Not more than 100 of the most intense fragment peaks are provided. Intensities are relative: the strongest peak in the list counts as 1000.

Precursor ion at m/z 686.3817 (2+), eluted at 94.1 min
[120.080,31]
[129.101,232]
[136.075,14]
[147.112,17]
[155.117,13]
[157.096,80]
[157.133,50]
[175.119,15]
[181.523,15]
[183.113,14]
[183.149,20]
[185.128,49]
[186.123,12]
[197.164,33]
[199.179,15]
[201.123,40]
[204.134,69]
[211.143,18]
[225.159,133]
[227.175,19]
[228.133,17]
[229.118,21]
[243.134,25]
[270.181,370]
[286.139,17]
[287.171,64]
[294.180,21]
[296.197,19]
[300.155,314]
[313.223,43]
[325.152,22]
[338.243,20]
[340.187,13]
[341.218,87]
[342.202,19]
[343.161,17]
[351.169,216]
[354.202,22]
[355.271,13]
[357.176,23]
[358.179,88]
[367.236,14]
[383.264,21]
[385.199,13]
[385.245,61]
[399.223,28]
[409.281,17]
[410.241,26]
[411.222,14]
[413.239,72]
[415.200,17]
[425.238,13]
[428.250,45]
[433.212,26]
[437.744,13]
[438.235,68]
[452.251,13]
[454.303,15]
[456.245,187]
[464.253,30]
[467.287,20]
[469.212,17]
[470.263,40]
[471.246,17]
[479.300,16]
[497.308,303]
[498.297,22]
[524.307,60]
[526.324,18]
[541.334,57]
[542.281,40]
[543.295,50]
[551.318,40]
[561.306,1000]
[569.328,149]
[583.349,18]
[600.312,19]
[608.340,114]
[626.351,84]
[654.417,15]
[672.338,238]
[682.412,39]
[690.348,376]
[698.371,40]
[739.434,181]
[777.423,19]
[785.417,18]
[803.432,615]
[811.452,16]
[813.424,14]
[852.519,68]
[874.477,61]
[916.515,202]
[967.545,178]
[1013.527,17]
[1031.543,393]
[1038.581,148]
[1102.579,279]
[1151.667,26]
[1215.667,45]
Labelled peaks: 561.306 y5, 803.432 y7, 1031.543 y9, 690.348 y6, 270.181 b3, 300.155 internal-LAD, 497.308 y5-CH4SO, 1102.579 y10, 672.338 y6-H2O, 129.101 a2, 351.169 y3, 916.515 y8, 456.245 b5, 739.434 y7-CH4SO, 967.545 y9-CH4SO, 569.328 b6, 1038.581 y10-CH4SO, 608.340 y11++, 358.179 internal-PIM[Oxidation], 341.218 b4, 626.351 y6-CH4SO, 157.096 b2, 413.239 internal-LADI, 204.134 y2, 852.519 y8-CH4SO, 438.235 b5-H2O, 287.171 y3-CH4SO, 541.334 a6, 157.133 internal-LA-CO, 185.128 internal-LA, 428.250 a5, 1215.667 y11, 313.223 a4, 201.123 internal-DI-CO, 551.318 b6-H2O, 682.412 b7, 464.253 y4, 399.223 internal-VLAD, 1151.667 y11-CH4SO, 243.134 internal-LE, 229.118 internal-DI, 183.149 internal-PI-CO, 342.202 internal-DIL, 227.175 internal-IL, 211.143 internal-PI, 785.417 y7-H2O, 471.246 internal-DILE, 415.200 internal-PIM[Oxidation]G, 1013.527 y9-H2O, 147.112 y1, 811.452 b8, 654.417 a7, 199.179 internal-IL-CO, 340.187 internal-LEP, 186.123 y2-H2O
First choice: GVLADILEPIM[Oxidation]GK (99%)
Theoretical neutral mass: 1370.7479 Da; Error: +0.7 ppm; Share of listed intensity explained: 86%; Cleavages seen: 11 of 12; Source protein: Cytochrome P450 97B1, chloroplastic (CYP97B1, Q43078); Position in protein: 150-162; Species: Pisum sativum; Observed mass: 1370.749 Da

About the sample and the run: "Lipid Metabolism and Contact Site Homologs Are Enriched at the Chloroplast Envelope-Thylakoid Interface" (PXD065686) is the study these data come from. The sample material stems from Lathyrus oleraceus. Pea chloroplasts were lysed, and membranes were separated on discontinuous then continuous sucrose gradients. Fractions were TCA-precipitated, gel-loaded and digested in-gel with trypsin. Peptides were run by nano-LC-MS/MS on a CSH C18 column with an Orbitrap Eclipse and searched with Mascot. Experimental condition: material: chloroplast membrane fraction; extract: sucrose gradient membrane fraction, in-gel tryptic digest. Digested with trypsin. Measurements were performed with Orbitrap Eclipse as the instrument.